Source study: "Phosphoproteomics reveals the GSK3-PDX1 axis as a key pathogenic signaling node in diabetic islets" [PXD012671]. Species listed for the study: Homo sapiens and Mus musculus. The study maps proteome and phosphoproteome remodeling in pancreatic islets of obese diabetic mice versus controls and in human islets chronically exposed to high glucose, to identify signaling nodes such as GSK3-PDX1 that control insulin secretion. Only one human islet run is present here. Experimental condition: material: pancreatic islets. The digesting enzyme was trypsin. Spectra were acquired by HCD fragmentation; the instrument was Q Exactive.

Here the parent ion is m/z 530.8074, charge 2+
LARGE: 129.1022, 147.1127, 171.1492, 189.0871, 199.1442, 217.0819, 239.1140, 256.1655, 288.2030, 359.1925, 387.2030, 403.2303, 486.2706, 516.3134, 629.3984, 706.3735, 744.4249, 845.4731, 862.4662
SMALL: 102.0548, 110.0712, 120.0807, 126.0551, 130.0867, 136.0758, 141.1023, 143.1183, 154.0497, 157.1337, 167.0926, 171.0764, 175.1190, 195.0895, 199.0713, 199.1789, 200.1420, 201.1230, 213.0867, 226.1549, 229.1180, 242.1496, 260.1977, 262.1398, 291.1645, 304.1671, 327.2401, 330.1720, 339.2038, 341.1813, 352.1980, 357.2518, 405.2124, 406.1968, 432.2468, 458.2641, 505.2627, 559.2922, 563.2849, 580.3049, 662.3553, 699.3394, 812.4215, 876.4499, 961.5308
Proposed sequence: VVGVFTVPDK
Assignment confidence: secure, 99%
Mods: none
Molecular formula: C50H81N11O14
Precursor mass error: +3.6 ppm
Bonds covered: 8 of 9
Observed mass: 1059.600 Da
Interpreted peaks: immonium F = 120.0807 | y1-H2O = 129.1022 | y1-NH3 = 130.0867 | y1 = 147.1127 | a2 = 171.1492 | b2 = 199.1442 | b3 = 256.1655 | y2 = 262.1398 | internal GVF = 304.1671 | y3-H2O = 341.1813 | y3 = 359.1925 | y7++ = 403.2303 | internal GVFT = 405.2124 | y4 = 458.2641 | y6 = 706.3735 | y8 = 862.4662 | y9 = 961.5308